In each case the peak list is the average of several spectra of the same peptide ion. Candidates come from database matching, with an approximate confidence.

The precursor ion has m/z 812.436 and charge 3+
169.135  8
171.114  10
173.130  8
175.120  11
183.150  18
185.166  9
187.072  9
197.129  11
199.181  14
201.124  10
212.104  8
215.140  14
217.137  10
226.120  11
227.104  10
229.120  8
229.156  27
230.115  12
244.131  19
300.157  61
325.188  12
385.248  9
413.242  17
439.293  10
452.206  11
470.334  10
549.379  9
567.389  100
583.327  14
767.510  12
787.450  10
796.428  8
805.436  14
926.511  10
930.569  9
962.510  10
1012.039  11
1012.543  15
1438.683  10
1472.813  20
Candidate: ADLIVWQHPMQWYSIPPLLK
Estimated probability: 0.99
Molecular formula: C118H175N27O27S; Matched intensity: 56%; Protein: Glutathione-regulated potassium-efflux system ancillary protein KefF (kefF, P0A754); Protein's organism: Escherichia coli; Order not shown by the fragments: A1-D2, W6-Q7, P9-W12, S14-I15, P17-K20
Peak annotations:
internal-SI-CO	173.13
b2	187.07
internal-SI	201.12
internal-DL	229.12
b3	300.16
a4	385.25
b4	413.24
internal-WQH	452.21
y4	470.33
y5	567.39
y7	767.51
y13-H2O^2+	796.43
y13^2+	805.44
y8	930.57
y15^2+	962.51
y16^2+	1012.04
y16^2+ M+1	1012.54
y12	1472.81

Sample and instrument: The biological source of the sample is Escherichia coli. Precursors were fragmented using HCD.